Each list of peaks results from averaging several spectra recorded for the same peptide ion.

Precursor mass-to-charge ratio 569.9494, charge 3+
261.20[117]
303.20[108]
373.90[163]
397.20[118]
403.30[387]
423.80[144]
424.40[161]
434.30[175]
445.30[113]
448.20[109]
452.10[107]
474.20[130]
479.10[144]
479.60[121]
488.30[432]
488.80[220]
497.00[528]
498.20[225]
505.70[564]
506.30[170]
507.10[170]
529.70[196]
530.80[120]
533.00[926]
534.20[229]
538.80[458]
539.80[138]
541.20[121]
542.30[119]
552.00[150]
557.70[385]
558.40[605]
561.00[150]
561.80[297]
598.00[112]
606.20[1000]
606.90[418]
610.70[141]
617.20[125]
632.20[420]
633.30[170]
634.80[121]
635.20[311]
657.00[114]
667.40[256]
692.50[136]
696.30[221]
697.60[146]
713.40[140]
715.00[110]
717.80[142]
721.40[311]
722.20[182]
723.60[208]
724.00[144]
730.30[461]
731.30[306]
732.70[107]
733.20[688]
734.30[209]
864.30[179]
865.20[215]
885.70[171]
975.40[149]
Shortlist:
  FTFTPPQGVTVDDQR | 0.99
Bond coverage: 9 of 14; Protein: Outer-membrane lipoprotein carrier protein (lolA, P61316); Residues: 188-202; Organism: Escherichia coli; Order not shown by the fragments: F1-T2, P6-Q7, G8-V9, Q14-R15
Peak labels:
  606.20 y11^2
  533.00 y4
  733.20 y6
  497.00 b4
  730.30 y13^2
  538.80 b10^2
  488.30 b9^2
  632.20 y5
  557.70 y10^2
  734.30 y6 13C
  633.30 y5 13C
  975.40 b9
  479.10 b4-18 or b9-18^2
  657.00 y12^2
  445.30 y8^2
  303.20 y2

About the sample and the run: Derived from Escherichia coli. Ion dissociation was performed by CID. MS2 resolution: low (0.5 m/z tolerance).